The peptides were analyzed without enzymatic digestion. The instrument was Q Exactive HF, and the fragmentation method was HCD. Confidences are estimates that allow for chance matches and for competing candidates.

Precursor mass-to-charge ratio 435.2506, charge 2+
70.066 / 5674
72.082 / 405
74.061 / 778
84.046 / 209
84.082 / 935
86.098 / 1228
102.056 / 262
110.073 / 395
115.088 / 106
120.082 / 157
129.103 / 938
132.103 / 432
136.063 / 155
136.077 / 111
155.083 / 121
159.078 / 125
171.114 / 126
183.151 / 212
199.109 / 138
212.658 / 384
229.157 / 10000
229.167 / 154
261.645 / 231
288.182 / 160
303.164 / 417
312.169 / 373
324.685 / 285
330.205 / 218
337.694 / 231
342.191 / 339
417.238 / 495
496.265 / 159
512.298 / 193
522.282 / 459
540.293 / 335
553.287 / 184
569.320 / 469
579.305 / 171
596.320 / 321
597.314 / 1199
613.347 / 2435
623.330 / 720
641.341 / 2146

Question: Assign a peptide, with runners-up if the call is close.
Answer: {"RAGGPTTPL": "99%"}

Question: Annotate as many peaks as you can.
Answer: 70.07 -> Imm-P, 74.06 -> Imm-T, 86.10 -> Imm-L/I, 132.10 -> y1, 155.08 -> GP internal, 171.11 -> PT-CO internal, 199.11 -> PT internal, 229.16 -> y2, 261.65 -> b6-H2O++, 312.17 -> b7-H2O++, 330.21 -> y3, 342.19 -> b4, 512.30 -> a6, 522.28 -> b6-H2O, 540.29 -> b6, 613.35 -> a7, 623.33 -> b7-H2O, 641.34 -> b7

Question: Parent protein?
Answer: Lamin-B1 (LMNB1, P20700), residues 14 to 22.